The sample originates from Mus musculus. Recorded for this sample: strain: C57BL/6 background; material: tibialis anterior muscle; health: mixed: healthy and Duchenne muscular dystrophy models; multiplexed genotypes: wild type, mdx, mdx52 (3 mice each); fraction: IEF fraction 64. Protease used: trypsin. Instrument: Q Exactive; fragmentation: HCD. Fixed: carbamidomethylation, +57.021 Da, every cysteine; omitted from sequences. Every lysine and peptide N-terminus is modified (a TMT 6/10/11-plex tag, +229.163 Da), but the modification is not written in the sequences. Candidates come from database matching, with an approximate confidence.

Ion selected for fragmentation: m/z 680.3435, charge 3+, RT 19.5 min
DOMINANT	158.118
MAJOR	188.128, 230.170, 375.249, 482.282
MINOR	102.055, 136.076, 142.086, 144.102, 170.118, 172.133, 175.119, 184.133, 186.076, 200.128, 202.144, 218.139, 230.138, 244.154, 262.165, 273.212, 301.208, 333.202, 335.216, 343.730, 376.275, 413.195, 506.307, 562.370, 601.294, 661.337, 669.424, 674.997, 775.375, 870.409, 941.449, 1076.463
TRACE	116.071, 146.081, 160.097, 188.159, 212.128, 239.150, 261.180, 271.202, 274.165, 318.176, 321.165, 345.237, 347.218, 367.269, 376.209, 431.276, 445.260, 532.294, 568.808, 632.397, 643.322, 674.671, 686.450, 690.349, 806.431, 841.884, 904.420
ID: ASGSENEGDYNPGRK - high, 99%
Modified residues: only the fixed ones
Molecular formula: C79[13C]8H137N23[15N]2O31
Cleavages seen: 9 of 14
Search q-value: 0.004
From protein: DNA topoisomerase 2-beta (Top2b, Q64511)
Position in protein: 1536-1550
Marked peaks: 102.055 imm. E; 136.076 imm. Y; 230.170 whole tag; 273.212 a1; 301.208 b1; 335.216 y4-NH3 2+; 343.730 y4 2+; 376.275 y1; 445.260 b3; 482.282 y6 2+; 532.294 b4; 643.322 b5-H2O; 661.337 b5; 669.424 y4-NH3; 674.671 prec-NH3 3+; 686.450 y4; 775.375 b6; 904.420 b7; 1076.463 b9